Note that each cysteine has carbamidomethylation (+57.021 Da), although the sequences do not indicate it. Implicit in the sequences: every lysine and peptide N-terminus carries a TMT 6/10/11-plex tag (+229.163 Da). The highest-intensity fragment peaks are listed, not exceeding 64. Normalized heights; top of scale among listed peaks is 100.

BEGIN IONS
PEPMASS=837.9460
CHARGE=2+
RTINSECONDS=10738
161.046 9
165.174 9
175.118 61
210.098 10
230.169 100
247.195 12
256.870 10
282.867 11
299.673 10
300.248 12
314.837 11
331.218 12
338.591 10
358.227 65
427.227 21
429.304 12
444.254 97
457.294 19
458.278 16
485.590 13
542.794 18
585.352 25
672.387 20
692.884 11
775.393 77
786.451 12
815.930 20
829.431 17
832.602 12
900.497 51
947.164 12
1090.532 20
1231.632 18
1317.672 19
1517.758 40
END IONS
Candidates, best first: {"QVQSIN[Deamidated]TTEPTAR": 0.98}
Chemical formula: C67[13C]4H120N19[15N]O26; Monoisotopic mass: 1673.8787 Da; Mass error: -0.8 ppm; Share of listed intensity explained: 70%; Source protein: Uncharacterized protein (CHLRE_12g517050v5, A8J6A9); Stretches of unproven order: I5-N6, T7-E9, P10-A12
Explained peaks: {"175.118": "y1", "444.254": "y4", "775.393": "y7", "1090.532": "y10", "1317.672": "y12", "358.227": "b1", "457.294": "b2", "585.352": "b3", "672.387": "b4", "900.497": "b6", "1231.632": "b9", "427.227": "y4-17", "429.304": "a2", "829.431": "precursor-17^2+", "230.169": "tag ion"}

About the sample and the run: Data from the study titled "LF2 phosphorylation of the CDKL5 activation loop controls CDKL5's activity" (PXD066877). Derived from Chlamydomonas reinhardtii. Flagella proteins separated by SDS-PAGE, in-gel trypsin digestion, TMT 6-plex labelling, high-pH reversed-phase fractionation (8 fractions) or Fe-NTA phosphopeptide enrichment; nanoLC C18 on Q Exactive Plus or Orbitrap Fusion. Sample conditions: method: TMT 6-plex, Q Exactive Plus. Proteins were subjected to digestion with trypsin. Precursors were fragmented using HCD.